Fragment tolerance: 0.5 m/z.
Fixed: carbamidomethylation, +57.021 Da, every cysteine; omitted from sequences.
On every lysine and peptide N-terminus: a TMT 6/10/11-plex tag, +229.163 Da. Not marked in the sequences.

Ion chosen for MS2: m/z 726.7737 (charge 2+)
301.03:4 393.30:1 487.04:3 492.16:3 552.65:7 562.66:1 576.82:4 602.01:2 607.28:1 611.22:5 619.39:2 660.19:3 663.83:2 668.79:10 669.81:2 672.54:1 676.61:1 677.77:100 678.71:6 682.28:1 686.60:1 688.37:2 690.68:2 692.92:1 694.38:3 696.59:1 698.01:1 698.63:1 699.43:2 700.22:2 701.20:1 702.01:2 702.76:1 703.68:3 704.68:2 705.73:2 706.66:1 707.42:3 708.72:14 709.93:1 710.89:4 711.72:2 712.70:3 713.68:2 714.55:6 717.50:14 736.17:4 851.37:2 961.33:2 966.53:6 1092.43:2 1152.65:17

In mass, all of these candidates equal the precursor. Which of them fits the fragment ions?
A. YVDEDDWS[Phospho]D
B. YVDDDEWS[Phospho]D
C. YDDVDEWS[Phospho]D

A, i.e. YVDEDDWS[Phospho]D.

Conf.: 99%
Explained peaks: y2 = 301.03, y3 = 487.04, b2 = 492.16, y4 = 602.01, precursor-H3PO4++ = 677.77, b4 = 736.17, b5 = 851.37, b6 = 966.53, b7 = 1152.65